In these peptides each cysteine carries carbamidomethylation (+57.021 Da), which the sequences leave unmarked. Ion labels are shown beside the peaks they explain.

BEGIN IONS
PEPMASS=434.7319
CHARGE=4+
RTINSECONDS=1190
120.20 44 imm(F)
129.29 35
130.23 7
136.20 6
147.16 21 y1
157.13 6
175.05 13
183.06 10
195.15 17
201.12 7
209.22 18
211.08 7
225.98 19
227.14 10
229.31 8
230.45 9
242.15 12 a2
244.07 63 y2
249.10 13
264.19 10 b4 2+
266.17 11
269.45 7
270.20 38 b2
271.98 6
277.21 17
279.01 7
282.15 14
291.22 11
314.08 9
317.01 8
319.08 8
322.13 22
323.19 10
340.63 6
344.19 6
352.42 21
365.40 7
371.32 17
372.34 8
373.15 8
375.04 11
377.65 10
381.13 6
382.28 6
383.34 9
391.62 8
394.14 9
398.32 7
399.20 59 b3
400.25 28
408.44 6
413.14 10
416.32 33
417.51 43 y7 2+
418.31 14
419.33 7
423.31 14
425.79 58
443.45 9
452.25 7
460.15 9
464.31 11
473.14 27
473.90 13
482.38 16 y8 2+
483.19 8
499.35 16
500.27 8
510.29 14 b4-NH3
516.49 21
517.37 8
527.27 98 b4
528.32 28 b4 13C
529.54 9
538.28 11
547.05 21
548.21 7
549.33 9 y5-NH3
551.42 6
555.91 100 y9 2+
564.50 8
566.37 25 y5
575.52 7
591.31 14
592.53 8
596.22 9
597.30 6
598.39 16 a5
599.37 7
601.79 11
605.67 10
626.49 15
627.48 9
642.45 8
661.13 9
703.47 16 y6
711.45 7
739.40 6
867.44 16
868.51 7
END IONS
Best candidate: RLEQVFEMHGHKPK - firm, 99%
Molecular formula: C77H122N24O20S
Calculated mass: 1734.8988 Da
Precursor mass error: -0.2 ppm
Intensity explained: 38%
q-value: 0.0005
Source protein: Ferritin-like domain-containing protein (BK022_08380, A0A1S1P6T4)
Position in protein: 62-75
Taxon: Methylorubrum extorquens
Stretches of unproven order: R1-L2, G10-K12

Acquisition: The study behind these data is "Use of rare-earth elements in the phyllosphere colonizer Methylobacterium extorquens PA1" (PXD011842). Origin (species): Methylorubrum extorquens PA1. Recorded for this sample: strain: PA1; material: bacterial cells; setting: in planta (Arabidopsis thaliana phyllosphere). enzyme=trypsin. Mass spectrometer Orbitrap Fusion, fragmentation HCD. Expect fragment mass errors of up to 0.5 m/z.